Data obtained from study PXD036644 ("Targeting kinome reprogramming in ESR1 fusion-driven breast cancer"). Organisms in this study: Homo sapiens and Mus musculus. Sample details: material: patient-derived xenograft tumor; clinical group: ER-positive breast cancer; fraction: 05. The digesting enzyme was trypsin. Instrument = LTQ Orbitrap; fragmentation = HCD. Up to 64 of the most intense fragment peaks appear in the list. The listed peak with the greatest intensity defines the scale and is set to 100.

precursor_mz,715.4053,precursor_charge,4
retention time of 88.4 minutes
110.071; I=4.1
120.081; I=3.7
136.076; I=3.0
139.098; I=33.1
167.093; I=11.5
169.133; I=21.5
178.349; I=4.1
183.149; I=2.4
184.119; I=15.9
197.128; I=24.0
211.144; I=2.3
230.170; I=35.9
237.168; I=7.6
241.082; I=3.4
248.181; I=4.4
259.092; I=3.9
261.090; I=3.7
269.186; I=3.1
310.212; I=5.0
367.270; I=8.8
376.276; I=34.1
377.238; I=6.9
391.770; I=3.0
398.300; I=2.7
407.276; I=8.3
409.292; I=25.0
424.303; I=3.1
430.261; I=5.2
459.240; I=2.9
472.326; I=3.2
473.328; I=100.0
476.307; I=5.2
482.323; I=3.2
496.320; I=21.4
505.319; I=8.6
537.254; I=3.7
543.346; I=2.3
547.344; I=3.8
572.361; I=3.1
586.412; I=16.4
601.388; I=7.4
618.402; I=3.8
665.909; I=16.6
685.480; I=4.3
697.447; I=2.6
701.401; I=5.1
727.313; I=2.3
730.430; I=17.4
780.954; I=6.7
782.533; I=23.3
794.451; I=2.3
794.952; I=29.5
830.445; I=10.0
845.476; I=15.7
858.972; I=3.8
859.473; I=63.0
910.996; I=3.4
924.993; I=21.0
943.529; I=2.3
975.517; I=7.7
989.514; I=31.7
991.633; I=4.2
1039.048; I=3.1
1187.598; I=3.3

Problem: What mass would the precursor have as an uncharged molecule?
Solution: The value is 2857.592 Da, the product of (m/z − 1.00728) and 4.

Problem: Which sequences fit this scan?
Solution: [TMT6plex]-FVASK[TMT6plex]PLEEEEMEVPVLPK[TMT6plex]
Probability correct: 99%
Other candidates: none close

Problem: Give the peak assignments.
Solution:
120.081: immonium F
169.133: internal VP-CO
183.149: internal PL-CO
197.128: internal VP
211.144: internal PL
230.170: cleaved tag
237.168: y2(2+)
241.082: internal EE-H2O
259.092: internal EE
261.090: internal EM
310.212: internal PVL
376.276: y1
377.238: b1
391.770: y5(2+)
473.328: y2
476.307: b2
496.320: b5(2+)
547.344: b3
586.412: y3
601.388: b7(2+)
665.909: b8(2+)
685.480: y4
697.447: internal K[TMT6plex]PLE
727.313: internal PLEEEE
730.430: b9(2+)
782.533: y5
794.952: b10(2+)
859.473: b11(2+)
924.993: b12(2+)
989.514: b13(2+)
991.633: b5
1039.048: b14(2+)

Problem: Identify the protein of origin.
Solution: Nuclear pore complex protein Nup153 (NUP153, P49790, Homo sapiens), residues 456 to 474.

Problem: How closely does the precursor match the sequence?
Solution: From the calculated m/z, 715.4103, an error of -6.9 ppm follows.

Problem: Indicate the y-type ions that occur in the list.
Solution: y1, y2, y3, y4 and y5.

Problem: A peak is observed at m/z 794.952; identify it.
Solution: m/z 794.952 is due to b10(2+), that is, the first 10 residues (FVASKPLEEE), charge 2+.